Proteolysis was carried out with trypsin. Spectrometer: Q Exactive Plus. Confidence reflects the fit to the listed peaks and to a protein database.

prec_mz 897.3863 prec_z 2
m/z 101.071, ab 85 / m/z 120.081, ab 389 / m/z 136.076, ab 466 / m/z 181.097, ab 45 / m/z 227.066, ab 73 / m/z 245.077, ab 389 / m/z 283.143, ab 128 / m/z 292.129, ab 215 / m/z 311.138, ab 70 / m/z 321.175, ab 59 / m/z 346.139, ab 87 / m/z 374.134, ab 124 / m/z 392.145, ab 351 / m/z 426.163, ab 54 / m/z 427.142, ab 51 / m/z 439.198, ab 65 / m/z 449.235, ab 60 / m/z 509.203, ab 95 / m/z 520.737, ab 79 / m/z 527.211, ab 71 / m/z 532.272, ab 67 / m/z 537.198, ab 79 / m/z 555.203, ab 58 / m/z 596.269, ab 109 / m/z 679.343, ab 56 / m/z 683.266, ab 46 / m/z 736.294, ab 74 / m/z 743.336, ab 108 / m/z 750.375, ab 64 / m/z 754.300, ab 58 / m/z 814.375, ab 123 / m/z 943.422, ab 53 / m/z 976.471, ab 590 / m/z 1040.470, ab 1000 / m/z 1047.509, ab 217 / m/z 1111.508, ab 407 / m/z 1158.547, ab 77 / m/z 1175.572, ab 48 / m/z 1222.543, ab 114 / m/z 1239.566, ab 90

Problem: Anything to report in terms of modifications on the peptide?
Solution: Yes, the peptide carries oxidation on M11.

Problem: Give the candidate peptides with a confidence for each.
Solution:
- EDFYQAPEAFM[+15.9949]QSSK [0.99]

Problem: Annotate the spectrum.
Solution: y9 at 1040.470 | y9-CH4SO at 976.471 | immonium Y at 136.076 | y10 at 1111.508 | b2 at 245.077 | immonium F at 120.081 | b3 at 392.145 | y10-CH4SO at 1047.509 | int YQ at 292.129 | int FY-CO at 283.143 | b3-H2O at 374.134 | y7 at 814.375 | y11-NH3 at 1222.543 | y5 at 596.269 | y6 at 743.336 | y11 at 1239.566 | immonium Q at 101.071 | b4-H2O at 537.198 | y9++ at 520.737 | b6-H2O at 736.294 | b2-H2O at 227.066 | a4 at 527.211 | int FY at 311.138 | y5-CH4SO at 532.272 | int FYQ at 439.198 | y7-CH4SO at 750.375 | y4 at 449.235 | y3 at 321.175 | b4 at 555.203 | b6 at 754.300 | y6-CH4SO at 679.343 | int DFY at 426.163 | y8 at 943.422 | y11-CH4SO at 1175.572 | b5 at 683.266

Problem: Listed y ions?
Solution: y3, y4, y5, y6, y7, y8, y9, y10 and y11.

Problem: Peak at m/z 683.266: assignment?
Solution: The peak at m/z 683.266 comes from b5, that is, the first 5 residues (EDFYQ), charge 1+.